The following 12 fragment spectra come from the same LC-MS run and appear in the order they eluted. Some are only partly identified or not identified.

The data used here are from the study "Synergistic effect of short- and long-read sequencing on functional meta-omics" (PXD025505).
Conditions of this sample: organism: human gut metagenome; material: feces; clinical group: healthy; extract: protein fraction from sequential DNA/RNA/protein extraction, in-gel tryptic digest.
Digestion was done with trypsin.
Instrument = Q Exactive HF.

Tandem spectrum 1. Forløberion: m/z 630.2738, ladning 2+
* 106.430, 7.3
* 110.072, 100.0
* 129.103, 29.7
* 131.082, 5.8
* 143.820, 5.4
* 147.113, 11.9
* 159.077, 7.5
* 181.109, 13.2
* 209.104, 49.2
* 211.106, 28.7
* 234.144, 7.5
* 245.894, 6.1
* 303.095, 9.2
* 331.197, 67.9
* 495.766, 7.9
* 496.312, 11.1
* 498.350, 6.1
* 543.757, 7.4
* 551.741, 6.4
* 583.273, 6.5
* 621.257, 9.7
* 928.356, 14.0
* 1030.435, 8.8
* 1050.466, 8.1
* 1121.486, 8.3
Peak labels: {"y1": 147.11, "y2": 234.14, "y3": 331.20, "y12": 1121.49, "b2": 209.10, "b10": 928.36, "y1-H2O": 129.10, "a2": 181.11, "parent-NH3^2+": 621.26, "AS-CO internal": 131.08, "AS internal": 159.08, "imm. H": 110.07}
Candidate peptides: {"HAGSNGMASDPSK at M+1": 0.80}

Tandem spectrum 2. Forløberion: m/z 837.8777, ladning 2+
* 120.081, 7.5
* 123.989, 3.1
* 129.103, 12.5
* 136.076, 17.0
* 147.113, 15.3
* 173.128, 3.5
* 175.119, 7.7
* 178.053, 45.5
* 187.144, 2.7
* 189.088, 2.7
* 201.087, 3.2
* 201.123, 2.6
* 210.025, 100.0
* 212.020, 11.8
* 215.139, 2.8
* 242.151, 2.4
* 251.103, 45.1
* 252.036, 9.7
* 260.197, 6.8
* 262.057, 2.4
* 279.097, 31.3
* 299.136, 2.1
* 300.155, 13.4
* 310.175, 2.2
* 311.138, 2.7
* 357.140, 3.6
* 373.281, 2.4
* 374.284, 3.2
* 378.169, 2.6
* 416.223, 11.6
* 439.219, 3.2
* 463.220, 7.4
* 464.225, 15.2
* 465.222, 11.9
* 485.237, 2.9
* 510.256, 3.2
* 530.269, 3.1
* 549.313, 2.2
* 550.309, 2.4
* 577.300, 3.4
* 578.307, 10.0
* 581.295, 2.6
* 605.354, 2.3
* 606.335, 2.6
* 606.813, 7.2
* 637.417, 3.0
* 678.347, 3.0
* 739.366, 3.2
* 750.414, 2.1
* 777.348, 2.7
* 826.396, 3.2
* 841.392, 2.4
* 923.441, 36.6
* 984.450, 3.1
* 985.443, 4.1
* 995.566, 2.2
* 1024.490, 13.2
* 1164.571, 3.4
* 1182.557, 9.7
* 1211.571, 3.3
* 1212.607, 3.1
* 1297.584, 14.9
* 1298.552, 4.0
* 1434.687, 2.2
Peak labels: no ion series assigned
Candidate peptides: no confident match

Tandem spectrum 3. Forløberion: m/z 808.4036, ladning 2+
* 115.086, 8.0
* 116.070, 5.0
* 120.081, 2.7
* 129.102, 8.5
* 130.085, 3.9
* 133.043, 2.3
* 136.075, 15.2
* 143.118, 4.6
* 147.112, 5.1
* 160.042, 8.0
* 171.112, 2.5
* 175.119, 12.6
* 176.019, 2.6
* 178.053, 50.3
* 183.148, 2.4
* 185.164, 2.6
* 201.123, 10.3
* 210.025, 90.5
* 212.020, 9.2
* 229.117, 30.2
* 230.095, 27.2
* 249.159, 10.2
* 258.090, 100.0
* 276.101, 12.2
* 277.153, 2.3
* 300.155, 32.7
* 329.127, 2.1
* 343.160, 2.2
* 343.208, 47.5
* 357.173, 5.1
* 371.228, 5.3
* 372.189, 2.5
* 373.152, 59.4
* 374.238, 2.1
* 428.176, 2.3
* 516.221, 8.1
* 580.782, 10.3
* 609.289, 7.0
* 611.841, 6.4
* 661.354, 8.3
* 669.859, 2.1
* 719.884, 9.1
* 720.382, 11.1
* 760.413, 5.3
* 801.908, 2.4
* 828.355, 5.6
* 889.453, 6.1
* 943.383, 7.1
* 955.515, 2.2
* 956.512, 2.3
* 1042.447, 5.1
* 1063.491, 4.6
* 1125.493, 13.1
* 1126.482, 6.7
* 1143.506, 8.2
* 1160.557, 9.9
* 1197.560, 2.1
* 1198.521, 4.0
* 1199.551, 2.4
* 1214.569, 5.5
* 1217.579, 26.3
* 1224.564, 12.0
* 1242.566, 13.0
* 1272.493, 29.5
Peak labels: {"y1": 147.11, "y3": 374.24, "y6": 661.35, "y7": 760.41, "y8": 889.45, "y9": 1063.49, "y10": 1160.56, "y10^2+": 580.78, "y11": 1217.58, "y11^2+": 609.29, "b2": 229.12, "b3": 300.16, "b12": 1242.57, "y1-H2O": 129.10, "y1-NH3": 130.09, "y11-H2O": 1199.55, "b12-H2O": 1224.56, "a2": 201.12, "a12": 1214.57, "GPC[Propionamide] internal": 329.13, "DNI internal": 343.16, "EAVG internal": 357.17}
Candidate peptides: {"VEAVGPC[Propionamide]EVTADNIK": 0.90}
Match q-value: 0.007

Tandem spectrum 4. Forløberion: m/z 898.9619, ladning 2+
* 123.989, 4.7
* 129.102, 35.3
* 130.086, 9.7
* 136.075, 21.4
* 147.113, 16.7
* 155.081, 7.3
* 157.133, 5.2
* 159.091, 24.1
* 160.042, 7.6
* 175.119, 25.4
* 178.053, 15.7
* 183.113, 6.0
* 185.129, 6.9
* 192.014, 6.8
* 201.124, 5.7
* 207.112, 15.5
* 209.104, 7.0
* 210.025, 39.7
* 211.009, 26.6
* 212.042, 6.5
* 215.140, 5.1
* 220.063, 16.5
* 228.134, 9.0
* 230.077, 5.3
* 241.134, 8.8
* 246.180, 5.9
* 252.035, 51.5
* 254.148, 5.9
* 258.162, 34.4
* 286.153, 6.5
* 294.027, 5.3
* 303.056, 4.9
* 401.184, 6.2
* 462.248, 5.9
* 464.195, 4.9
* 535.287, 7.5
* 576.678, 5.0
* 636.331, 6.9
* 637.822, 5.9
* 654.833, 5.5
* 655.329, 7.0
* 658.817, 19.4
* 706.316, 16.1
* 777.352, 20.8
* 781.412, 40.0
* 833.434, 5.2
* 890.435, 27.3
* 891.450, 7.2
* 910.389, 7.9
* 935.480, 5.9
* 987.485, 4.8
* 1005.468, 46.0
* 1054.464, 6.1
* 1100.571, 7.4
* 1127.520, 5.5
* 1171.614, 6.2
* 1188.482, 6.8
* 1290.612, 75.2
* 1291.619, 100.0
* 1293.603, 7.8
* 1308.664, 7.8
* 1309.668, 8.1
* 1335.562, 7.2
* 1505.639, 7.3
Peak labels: {"y1": 147.11, "y2": 246.18, "y5": 636.33, "y8": 987.49, "y9": 1100.57, "y10": 1171.61, "y11": 1308.66, "y11^2+": 654.83, "y14^2+": 781.41, "b12^2+": 637.82, "y1-H2O": 129.10, "y1-NH3": 130.09, "y11-NH3": 1291.62, "a2": 207.11, "PGV internal": 254.15, "PGVHA internal": 462.25, "y11^2+ 13C": 655.33, "y11 13C": 1309.67}
Candidate peptides: {"SFPGVHALDHVNFEVK at M+1": 0.99}
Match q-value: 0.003

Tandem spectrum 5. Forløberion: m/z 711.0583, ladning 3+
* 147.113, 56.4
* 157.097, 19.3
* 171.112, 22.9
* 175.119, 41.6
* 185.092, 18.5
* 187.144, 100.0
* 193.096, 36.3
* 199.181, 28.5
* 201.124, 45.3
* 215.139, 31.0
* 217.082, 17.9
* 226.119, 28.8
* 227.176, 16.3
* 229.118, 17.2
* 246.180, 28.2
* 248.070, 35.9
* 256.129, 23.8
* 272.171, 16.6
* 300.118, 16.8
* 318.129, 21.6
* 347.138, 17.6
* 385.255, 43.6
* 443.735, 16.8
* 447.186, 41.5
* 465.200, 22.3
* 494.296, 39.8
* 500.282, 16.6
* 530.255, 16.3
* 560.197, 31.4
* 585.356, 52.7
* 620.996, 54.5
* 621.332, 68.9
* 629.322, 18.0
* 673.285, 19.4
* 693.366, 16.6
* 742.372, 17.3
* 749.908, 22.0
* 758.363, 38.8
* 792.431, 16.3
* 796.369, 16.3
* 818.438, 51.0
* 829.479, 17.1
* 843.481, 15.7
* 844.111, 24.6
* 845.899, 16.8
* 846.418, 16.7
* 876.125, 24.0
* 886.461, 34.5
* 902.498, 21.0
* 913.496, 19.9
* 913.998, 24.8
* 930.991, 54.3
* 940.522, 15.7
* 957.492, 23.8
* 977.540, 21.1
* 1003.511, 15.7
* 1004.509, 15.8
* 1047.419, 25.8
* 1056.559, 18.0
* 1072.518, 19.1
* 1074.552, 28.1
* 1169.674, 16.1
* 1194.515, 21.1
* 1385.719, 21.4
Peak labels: {"y1": 175.12, "y2": 272.17, "y3": 385.26, "y4": 500.28, "y5": 629.32, "y6": 758.36, "y7": 886.46, "y7^2+": 443.74, "y9": 1056.56, "y12": 1385.72, "y12^2+": 693.37, "y13^2+": 749.91, "y14^2+": 818.44, "y16^2+": 930.99, "y16^3+": 621.00, "b2": 157.10, "y16^3+ 13C": 621.33}
Candidate peptides: {"VGIPQHLSELGIKEEDLPR at M+1": 0.99}
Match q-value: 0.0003

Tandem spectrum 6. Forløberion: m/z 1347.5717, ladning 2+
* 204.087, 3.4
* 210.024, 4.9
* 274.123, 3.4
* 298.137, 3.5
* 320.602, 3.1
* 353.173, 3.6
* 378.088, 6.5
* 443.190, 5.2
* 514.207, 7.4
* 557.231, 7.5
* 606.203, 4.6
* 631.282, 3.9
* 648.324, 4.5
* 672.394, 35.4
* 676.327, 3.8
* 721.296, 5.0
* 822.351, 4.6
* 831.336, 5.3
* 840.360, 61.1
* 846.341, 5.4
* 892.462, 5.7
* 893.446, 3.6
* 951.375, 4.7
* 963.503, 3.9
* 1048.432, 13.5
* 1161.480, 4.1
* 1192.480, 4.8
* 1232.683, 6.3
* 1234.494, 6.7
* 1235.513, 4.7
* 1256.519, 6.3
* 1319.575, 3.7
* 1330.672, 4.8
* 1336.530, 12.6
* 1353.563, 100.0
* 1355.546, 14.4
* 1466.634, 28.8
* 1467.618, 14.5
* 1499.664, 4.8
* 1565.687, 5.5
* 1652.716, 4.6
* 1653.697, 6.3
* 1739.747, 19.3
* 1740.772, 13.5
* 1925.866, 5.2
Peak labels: {"y4": 443.19, "y5": 557.23, "y7": 840.36, "y11": 1256.52, "y12": 1353.56, "y13": 1466.63, "y14": 1565.69, "y15": 1652.72, "y16": 1739.75, "y18": 1925.87, "b5": 606.20, "y7-H2O": 822.35, "y12-NH3": 1336.53, "LC[Carbamidomethyl] internal": 274.12, "C[Carbamidomethyl]GC[Carbamidomethyl] internal": 378.09, "PGC[Carbamidomethyl]AQ internal": 514.21}
Candidate peptides: {"DLC[Carbamidomethyl]GC[Carbamidomethyl]YSVSSVLPGC[Carbamidomethyl]AQPWNHGET": 0.90}
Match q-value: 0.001

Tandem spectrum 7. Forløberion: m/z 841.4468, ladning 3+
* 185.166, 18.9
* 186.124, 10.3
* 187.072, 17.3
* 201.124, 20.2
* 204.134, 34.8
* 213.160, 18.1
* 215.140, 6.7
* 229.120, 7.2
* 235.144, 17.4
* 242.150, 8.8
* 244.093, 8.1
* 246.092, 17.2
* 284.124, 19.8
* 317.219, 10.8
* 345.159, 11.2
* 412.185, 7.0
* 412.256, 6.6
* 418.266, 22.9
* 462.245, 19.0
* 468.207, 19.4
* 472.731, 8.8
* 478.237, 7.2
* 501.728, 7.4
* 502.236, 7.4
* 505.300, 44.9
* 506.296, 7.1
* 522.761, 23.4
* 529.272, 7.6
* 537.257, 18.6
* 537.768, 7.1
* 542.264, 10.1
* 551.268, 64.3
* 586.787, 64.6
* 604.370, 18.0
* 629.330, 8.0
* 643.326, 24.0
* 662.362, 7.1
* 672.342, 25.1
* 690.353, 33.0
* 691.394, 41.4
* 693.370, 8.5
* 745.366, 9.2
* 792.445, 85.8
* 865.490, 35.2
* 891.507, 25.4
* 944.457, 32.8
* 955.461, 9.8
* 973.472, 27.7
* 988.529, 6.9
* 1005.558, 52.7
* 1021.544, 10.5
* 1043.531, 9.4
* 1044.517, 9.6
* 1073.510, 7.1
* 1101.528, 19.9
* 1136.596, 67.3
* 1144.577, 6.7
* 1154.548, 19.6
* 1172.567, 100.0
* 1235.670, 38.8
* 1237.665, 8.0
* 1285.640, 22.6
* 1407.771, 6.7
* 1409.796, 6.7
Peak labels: {"y2": 204.13, "y3": 317.22, "y4": 418.27, "y5": 505.30, "y6": 604.37, "y7": 691.39, "y8": 792.45, "y9": 891.51, "y10": 1005.56, "y11": 1136.60, "y12": 1235.67, "b2": 229.12, "b7": 690.35, "b10": 973.47, "b11": 1044.52, "b11^2+": 522.76, "b12": 1101.53, "b12^2+": 551.27, "b13": 1172.57, "b13^2+": 586.79, "b14": 1285.64, "b14^2+": 643.33, "y2-H2O": 186.12, "y10-NH3": 988.53, "b5-H2O": 502.24, "b7-H2O": 672.34, "b10-H2O": 955.46, "b10-H2O^2+": 478.24, "b12-H2O^2+": 542.26, "b13-H2O": 1154.55, "b22-NH3^2+": 1043.53, "a2": 201.12, "a7": 662.36, "a13": 1144.58, "IV-CO internal": 185.17, "AD internal": 187.07, "IV internal": 213.16, "TL internal": 215.14, "GAI internal": 242.15, "DAG internal": 244.09, "MN internal": 246.09, "PAD internal": 284.12, "VMN internal": 345.16, "PADAG internal": 412.19, "PHGGL internal": 462.25}
Candidate peptides: {"EVPHGGLPADAGAIVMNVTSVSTLGK at M+2": 0.99}
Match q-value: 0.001

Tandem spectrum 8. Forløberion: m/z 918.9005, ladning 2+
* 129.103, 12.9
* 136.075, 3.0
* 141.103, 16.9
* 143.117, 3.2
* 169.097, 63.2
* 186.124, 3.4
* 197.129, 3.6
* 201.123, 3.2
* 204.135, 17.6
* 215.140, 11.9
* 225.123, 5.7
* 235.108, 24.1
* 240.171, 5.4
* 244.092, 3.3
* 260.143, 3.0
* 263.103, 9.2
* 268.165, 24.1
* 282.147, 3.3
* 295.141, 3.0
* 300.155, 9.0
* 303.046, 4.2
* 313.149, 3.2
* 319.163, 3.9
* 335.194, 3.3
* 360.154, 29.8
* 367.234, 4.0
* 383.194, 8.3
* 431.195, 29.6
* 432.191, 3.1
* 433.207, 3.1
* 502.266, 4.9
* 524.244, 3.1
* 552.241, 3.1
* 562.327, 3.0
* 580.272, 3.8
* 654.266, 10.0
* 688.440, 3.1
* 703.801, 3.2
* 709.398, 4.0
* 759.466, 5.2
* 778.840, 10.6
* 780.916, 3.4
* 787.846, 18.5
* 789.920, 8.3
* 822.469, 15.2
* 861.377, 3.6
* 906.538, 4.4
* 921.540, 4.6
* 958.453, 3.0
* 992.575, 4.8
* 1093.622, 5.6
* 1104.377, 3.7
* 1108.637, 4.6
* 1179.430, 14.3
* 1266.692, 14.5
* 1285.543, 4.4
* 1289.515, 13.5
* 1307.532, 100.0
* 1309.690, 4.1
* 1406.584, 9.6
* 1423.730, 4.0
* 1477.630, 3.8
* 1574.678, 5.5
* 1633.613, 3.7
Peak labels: {"y2": 204.14, "y3": 319.16, "y4": 433.21, "y5": 580.27, "y11": 1307.53, "y11^2+": 654.27, "y12": 1406.58, "y12^2+": 703.80, "y13": 1477.63, "y14": 1574.68, "y14^2+": 787.85, "y15^2+": 861.38, "b2": 263.10, "b3": 360.15, "b4": 431.20, "y1-H2O": 129.10, "y2-H2O": 186.12, "y11-H2O": 1289.52, "y14-H2O^2+": 778.84, "a2": 235.11, "PA-CO internal": 141.10, "PA internal": 169.10, "VP internal": 197.13, "PAV internal": 268.17, "imm. Y": 136.08}
Candidate peptides: {"DFPAVPYSGWDFNDGK and a sodium ion in place of a proton (+21.982 Da), position not fixed by the fragments": 0.90}

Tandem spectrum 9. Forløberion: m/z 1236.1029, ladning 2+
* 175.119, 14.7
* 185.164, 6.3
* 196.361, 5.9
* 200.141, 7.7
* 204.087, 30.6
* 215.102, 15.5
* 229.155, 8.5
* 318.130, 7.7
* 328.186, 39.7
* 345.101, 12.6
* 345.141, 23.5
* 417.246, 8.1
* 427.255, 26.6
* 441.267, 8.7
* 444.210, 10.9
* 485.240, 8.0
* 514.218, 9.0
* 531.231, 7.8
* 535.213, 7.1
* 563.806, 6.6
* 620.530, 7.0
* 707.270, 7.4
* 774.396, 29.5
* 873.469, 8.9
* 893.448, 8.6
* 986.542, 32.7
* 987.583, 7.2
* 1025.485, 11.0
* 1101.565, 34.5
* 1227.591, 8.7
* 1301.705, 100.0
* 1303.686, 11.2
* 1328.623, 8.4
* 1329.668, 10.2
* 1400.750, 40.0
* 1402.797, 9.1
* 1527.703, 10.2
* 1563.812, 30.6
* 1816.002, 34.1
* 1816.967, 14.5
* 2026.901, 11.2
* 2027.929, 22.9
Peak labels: {"y1": 175.12, "y3": 417.25, "y6": 774.40, "y7": 873.47, "y8": 986.54, "y9": 1101.57, "y11": 1301.71, "y12": 1400.75, "y13": 1563.81, "b3": 345.14, "DLV internal": 328.19, "IDLV internal": 441.27}
Candidate peptides: {"SEQISNDMYVSIDLVEEVIER at M+3": 0.95}
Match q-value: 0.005

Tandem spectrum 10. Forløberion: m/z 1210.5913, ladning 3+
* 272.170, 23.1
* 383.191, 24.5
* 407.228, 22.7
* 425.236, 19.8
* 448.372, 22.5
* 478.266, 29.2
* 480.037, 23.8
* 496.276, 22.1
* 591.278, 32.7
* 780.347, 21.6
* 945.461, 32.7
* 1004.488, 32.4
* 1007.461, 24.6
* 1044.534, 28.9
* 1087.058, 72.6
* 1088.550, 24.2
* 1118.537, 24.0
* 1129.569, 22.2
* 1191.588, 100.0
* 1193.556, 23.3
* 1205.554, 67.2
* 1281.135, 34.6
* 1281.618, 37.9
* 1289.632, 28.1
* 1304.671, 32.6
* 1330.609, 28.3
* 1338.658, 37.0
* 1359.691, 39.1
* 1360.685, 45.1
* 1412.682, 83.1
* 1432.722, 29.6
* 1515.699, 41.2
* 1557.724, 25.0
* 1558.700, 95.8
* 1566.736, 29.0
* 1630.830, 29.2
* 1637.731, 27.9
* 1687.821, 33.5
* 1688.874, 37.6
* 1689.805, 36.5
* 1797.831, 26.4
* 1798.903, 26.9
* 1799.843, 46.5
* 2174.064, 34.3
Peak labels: {"y4": 591.28, "y8": 1004.49, "y9": 1118.54, "y15": 1630.83, "y20^2+": 1087.06, "y28^2+": 1557.72, "b4-H2O": 425.24, "b5-H2O": 496.28}
Candidate peptides: {"ELLSAYEFDGDNTPFIQGSALGALNGVEKWEEK at M+2": 0.55}

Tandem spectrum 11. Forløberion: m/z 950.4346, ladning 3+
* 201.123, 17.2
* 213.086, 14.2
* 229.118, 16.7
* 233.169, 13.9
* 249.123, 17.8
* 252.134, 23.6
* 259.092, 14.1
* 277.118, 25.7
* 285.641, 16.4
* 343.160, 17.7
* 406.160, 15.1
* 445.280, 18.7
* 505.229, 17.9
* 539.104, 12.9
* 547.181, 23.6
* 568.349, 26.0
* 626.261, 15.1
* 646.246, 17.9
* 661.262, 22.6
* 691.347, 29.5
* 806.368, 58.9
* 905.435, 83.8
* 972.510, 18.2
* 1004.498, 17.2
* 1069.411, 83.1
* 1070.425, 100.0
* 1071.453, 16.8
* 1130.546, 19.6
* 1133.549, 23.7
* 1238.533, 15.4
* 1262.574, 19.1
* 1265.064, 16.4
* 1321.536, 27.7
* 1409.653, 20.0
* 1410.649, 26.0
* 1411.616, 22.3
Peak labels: {"y4": 445.28, "y6": 691.35, "y7": 806.37, "y8": 905.44, "y9": 1004.50, "y10": 1133.55, "y11": 1262.57, "y12": 1409.65, "b2": 229.12, "b9": 1069.41, "b12-NH3": 1321.54, "b12-NH3^2+": 661.26, "a2": 201.12, "DP internal": 213.09, "FE-CO internal": 249.12, "EE internal": 259.09, "FE internal": 277.12, "FEE internal": 406.16, "VFEE internal": 505.23, "y12 13C": 1410.65}
Candidate peptides: {"IDWAC[Carbamidomethyl]HGNDPATVFEEVVDMDNAIK at M+3": 0.90}
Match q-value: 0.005

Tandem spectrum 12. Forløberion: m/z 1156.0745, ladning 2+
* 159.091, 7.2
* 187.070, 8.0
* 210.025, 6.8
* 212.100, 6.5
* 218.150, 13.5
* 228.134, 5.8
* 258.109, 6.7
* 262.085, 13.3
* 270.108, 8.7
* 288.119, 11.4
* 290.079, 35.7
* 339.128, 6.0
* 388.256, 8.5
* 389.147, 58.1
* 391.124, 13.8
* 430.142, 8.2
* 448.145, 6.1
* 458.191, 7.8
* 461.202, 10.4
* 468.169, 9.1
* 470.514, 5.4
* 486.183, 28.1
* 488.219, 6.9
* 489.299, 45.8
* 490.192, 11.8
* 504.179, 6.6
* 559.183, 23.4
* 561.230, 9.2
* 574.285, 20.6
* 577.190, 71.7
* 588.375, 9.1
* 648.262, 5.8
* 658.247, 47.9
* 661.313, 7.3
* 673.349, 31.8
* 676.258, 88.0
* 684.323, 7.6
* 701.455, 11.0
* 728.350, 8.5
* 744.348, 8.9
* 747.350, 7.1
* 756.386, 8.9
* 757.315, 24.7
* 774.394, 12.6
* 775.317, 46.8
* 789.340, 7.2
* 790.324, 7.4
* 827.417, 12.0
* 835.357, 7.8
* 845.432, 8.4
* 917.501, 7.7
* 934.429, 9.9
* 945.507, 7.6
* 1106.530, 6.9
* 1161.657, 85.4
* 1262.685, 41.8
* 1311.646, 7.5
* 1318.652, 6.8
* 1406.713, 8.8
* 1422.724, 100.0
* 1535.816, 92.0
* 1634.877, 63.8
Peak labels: {"y2": 218.15, "y4": 388.26, "y5": 489.30, "y6": 588.38, "y7": 701.46, "y11": 1161.66, "y12": 1262.69, "y13": 1422.72, "y14": 1535.82, "y15": 1634.88, "b2": 187.07, "b3": 288.12, "b4": 448.15, "b5": 577.19, "b6": 676.26, "b7": 775.32, "b3-H2O": 270.11, "b4-H2O": 430.14, "b5-H2O": 559.18, "b6-H2O": 658.25, "b7-H2O": 757.32, "a6": 648.26, "TC[Carbamidomethyl] internal": 262.09, "C[Carbamidomethyl]E internal": 290.08, "C[Carbamidomethyl]EV internal": 389.15, "TC[Carbamidomethyl]E internal": 391.12, "PFTD internal": 461.20, "C[Carbamidomethyl]EVV internal": 488.22, "TC[Carbamidomethyl]EV internal": 490.19, "PFTDL internal": 574.29, "PFTDLV internal": 673.35}
Candidate peptides: {"DATC[Carbamidomethyl]EVVIC[Carbamidomethyl]TPFTDLVTAVAK at M+1": 0.99}
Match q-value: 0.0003